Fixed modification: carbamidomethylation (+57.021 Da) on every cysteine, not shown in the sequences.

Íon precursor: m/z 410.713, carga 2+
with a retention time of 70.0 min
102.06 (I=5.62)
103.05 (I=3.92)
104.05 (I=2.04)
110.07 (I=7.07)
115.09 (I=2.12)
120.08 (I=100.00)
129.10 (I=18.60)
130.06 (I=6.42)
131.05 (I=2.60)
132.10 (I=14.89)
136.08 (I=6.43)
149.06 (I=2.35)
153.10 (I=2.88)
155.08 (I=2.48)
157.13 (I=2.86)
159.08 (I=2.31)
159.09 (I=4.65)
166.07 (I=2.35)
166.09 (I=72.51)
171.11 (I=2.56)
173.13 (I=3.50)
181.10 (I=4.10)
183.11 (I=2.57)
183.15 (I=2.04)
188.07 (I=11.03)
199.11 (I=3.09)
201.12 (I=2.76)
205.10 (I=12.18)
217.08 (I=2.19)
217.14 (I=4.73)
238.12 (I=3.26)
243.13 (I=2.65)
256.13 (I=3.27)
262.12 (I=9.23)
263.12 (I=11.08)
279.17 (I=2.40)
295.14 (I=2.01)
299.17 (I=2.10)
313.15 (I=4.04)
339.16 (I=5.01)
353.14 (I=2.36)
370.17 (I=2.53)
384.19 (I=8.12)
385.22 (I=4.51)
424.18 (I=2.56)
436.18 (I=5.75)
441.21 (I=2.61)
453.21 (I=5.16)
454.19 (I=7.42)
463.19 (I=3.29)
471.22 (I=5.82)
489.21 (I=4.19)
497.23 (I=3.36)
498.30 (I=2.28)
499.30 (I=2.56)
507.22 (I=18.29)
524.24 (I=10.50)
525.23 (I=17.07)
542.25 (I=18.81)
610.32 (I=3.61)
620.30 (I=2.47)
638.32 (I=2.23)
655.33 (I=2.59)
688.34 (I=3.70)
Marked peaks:
- 120.08: imm F
- 155.08: internal GP
- 159.08: b2
- 166.09: y1
- 171.11: internal PT-CO
- 181.10: internal PT-H2O
- 199.11: internal PT
- 238.12: b3-H2O
- 256.13: b3
- 279.17: y2
- 295.14: internal PTN-H2O
- 299.17: internal NAI
- 313.15: internal PTN
- 339.16: b4-H2O
- 370.17: internal GPTN
- 384.19: internal PTNA
- 453.21: b5-H2O
- 454.19: b5-NH3
- 471.22: b5
- 524.24: b6-H2O
- 525.23: b6-NH3
- 542.25: b6
- 638.32: b7-NH3
- 655.33: b7
Interpretation: TGPTNAIF
Confidence: 0.98
Other candidates: -
Mods: none
Theoretical neutral mass: 819.4127 Da
Intensity explained: 58%
Backbone bonds with an ion: 5 of 7
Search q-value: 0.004
From protein: Poly(rC)-binding protein 1 (PCBP1, Q15365)
Residues: 62-69
Organism: Homo sapiens
Precursor neutral mass: 819.411 Da
Order taken from the database: T1-G2, T4-N5

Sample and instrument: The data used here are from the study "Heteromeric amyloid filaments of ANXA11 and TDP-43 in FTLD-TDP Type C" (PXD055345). The sample material stems from Homo sapiens. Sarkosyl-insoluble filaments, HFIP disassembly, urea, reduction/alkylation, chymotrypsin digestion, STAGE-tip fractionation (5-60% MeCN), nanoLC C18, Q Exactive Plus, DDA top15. Digestion protease: chymotrypsin. The measurements used Q Exactive Plus as the mass spectrometer and HCD for fragmentation.